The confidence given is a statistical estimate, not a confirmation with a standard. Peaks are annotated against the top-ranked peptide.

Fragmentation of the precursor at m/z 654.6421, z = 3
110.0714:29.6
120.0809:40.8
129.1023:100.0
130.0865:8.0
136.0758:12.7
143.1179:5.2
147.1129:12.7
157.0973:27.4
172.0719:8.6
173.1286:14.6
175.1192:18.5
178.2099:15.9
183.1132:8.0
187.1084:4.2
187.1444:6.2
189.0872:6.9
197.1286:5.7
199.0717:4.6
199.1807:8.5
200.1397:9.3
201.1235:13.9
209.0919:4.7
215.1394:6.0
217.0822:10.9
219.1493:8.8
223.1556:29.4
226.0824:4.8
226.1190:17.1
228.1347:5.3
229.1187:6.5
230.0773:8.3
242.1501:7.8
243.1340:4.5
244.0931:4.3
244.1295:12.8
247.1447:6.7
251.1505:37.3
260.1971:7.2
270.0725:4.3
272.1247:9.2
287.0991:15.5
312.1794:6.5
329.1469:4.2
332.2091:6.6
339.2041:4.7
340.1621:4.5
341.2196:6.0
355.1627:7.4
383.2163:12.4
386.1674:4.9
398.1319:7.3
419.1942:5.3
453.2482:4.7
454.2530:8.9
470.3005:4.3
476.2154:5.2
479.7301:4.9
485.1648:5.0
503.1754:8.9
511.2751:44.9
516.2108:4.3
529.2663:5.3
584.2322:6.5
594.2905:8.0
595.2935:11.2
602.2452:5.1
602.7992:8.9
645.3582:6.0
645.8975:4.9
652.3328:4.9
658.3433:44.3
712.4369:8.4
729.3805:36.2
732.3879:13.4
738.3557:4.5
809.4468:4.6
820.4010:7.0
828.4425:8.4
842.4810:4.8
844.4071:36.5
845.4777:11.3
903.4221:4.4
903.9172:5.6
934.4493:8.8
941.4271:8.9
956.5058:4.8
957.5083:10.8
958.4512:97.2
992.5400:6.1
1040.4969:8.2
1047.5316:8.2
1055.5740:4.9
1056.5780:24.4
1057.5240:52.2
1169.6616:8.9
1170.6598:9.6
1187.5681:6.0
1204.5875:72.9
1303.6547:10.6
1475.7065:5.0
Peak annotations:
* 175.1192 = y1
* 312.1794 = y2
* 383.2163 = y3
* 454.2530 = y4
* 511.2751 = y5
* 658.3433 = y6
* 729.3805 = y7
* 844.4071 = y8
* 958.4512 = y9
* 479.7301 = y9++
* 1057.5240 = y10
* 529.2663 = y10++
* 1204.5875 = y11
* 602.7992 = y11++
* 1303.6547 = y12
* 652.3328 = y12++
* 1475.7065 = y14
* 738.3557 = y14++
* 903.4221 = y17++
* 243.1340 = b2
* 941.4271 = y9-NH3
* 1040.4969 = y10-NH3
* 1187.5681 = y11-NH3
* 594.2905 = y11-NH3++
* 215.1394 = a2
* 172.0719 = internal-NG
* 189.0872 = internal-SE-CO
* 199.0717 = internal-SE-H2O
* 217.0822 = internal-SE
* 219.1493 = internal-VF-CO
* 226.0824 = internal-EN-H2O
* 230.0773 = internal-ND
* 244.0931 = internal-EN
* 247.1447 = internal-VF
* 272.1247 = internal-GDV
* 287.0991 = internal-NGD
* 329.1469 = internal-VND
* 386.1674 = internal-NGDV
* 419.1942 = internal-GDVF
* 476.2154 = internal-FVND
* 110.0714 = immonium H
* 120.0809 = immonium F
* 903.9172 = y17++ isotope
Likeliest peptide: [Acetyl]-LSENGDVFVNDAFGAAHR selected as M+1
Reliability: tentative, 55%
Runners-up: [Acetyl]-LSEN[Deamidated]GDVFVNDAFGAAHR - speculative, 35%
Precursor neutral mass: 1960.904 Da (M+1 peak)

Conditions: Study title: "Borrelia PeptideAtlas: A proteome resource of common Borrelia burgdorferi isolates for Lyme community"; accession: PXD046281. The sample material stems from Borreliella burgdorferi. Recorded for this sample: run type: fraction series; strain: B31-5A4; extract: total proteome, high pH reversed-phase fractionation; fraction: fraction 14.